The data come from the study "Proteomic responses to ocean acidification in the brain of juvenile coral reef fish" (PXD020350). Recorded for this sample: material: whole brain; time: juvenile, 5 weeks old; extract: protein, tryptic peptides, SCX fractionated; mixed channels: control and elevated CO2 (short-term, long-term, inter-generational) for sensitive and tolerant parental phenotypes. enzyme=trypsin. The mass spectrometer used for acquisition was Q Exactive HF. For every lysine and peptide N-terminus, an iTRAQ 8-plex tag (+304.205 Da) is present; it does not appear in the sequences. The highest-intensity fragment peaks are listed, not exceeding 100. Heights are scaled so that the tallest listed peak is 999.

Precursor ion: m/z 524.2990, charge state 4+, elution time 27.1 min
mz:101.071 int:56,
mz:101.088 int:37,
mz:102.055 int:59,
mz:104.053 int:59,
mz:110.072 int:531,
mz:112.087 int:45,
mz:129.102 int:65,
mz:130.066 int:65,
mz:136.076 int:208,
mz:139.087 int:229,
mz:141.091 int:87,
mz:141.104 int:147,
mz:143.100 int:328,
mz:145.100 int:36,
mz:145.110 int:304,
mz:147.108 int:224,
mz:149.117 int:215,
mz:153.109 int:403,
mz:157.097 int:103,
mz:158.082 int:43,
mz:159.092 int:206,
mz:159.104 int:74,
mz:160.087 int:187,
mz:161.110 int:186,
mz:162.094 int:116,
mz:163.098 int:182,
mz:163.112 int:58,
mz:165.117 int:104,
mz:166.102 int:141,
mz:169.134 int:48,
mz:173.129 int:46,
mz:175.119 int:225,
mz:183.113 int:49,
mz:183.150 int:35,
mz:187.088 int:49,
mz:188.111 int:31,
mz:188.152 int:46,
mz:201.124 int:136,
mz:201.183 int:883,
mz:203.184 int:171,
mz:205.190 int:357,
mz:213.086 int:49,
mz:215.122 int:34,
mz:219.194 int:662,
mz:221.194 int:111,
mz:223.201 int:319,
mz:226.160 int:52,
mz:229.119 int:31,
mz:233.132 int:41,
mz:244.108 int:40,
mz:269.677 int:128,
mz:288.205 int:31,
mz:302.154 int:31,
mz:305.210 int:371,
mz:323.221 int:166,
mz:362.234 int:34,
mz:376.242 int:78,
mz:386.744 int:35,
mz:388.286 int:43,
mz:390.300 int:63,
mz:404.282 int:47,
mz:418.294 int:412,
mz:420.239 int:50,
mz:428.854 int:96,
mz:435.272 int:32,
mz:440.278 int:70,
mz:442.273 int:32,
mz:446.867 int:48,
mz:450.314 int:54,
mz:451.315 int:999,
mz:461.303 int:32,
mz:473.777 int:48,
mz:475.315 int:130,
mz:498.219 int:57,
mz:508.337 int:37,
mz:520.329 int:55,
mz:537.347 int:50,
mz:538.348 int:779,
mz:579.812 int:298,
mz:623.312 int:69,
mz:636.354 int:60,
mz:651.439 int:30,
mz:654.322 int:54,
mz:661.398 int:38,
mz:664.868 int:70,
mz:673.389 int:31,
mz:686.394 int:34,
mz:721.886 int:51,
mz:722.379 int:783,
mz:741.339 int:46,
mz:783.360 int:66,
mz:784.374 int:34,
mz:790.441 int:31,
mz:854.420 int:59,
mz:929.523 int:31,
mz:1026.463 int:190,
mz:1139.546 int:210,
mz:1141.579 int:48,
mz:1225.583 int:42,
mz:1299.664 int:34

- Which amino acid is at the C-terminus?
  The residue is lysine (K).

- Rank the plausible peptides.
    LGWERPDLGDLSK - 99%

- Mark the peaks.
  102.06 imm(E) | 112.09 imm(R-17) | 159.09 imm(W) | 226.16 y1^2+ | 269.68 y2^2+ | 305.21 intact tag | 390.30 a1 | 418.29 b1 | 451.32 y1 | 473.78 b5^2+ | 475.32 b2 | 498.22 internal PDLGD | 538.35 y2 | 579.81 b7^2+ | 636.35 b8^2+ | 651.44 y3 | 661.40 b3 | 664.87 b9^2+ | 722.38 b10^2+ | 790.44 b4 | 929.52 b5-17 | 1141.58 b7-17